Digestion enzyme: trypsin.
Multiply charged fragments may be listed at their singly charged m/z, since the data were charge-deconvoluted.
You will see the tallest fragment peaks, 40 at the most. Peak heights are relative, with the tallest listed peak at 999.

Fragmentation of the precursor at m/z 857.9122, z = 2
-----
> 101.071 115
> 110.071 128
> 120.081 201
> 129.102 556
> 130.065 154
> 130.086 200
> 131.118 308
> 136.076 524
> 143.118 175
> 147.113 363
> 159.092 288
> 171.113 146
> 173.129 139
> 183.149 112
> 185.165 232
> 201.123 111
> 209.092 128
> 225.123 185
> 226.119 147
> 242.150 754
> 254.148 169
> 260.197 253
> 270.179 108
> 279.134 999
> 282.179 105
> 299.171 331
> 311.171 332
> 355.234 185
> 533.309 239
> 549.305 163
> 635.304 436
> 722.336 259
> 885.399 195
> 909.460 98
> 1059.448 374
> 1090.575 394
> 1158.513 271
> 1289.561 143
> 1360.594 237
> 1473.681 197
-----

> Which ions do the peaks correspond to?
- y1 +K, 147.11
- y5, 635.30
- y6 +S, 722.34
- y7 +Y, 885.40
- y8 +C[+71.0371], 1059.45
- y9 +V, 1158.51
- y10 +M, 1289.56
- y11 +A, 1360.59
- y12 +L, 1473.68
- b2 +IQ, 242.15
- b3 +L, 355.23
- y1-H2O, 129.10
- y1-NH3, 130.09
- b2-NH3, 225.12
- imm(Q), 101.07
- imm(F), 120.08
- imm(Y), 136.08

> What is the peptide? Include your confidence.
IQLAMVC[+71.0371]YSPDFEK, 90%